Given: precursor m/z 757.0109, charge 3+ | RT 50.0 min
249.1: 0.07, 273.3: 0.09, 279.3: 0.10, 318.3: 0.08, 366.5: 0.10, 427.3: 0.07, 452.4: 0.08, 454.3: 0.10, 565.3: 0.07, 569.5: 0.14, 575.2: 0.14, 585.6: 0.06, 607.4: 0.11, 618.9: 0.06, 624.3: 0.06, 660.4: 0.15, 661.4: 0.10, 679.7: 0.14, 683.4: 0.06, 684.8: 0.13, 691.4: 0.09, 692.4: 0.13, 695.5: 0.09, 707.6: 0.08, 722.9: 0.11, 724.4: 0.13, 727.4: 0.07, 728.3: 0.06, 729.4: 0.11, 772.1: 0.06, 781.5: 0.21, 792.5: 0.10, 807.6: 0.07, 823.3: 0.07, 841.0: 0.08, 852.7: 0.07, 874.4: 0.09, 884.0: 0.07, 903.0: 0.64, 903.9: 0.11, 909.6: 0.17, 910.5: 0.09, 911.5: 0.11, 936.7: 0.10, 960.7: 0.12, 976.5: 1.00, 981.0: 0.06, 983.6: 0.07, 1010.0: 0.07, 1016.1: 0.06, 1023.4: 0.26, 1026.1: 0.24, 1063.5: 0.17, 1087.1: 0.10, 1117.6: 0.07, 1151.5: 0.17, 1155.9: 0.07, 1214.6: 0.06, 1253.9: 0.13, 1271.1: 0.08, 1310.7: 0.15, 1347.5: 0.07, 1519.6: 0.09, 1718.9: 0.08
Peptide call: FAVFGESSSSGTEMNNKN[+0.9840]FSK
Probability: 0.85
Lower-ranked matches: FAVFGESSSSGTEMNN[+0.9840]KNFSK [0.05]
Positional isomers that this scan does not fully resolve.
Intensity explained: 34%; Bonds covered: 9 of 20; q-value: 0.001; Protein match: Tubulin polymerization promoting protein family member 2 (TPPP2, A0A8D0QLY7); Location: 12-32; Protein's organism: Sus scrofa
Ion assignments, taking the likeliest candidate:
318.3: b3+
607.4: y10++
624.3: y5+
679.7: y12++
722.9: y13++
807.6: b8-H2O+
823.3: b16++
874.4: y16++
903.0: y17++
976.5: y18++
983.6: y8+
1026.1: y19++

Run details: Taxonomy: Sus scrofa domesticus. Sample conditions: strain: Pietrain; material: ejaculated spermatozoa; health: mature fertile; fraction: gel band 16; extract: SDS extraction, SDS-PAGE in-gel tryptic digest. The peptides come from proteins digested with trypsin. Spectra were recorded on LTQ Orbitrap Velos using CID fragmentation. MS2 resolution: low (0.5 m/z tolerance).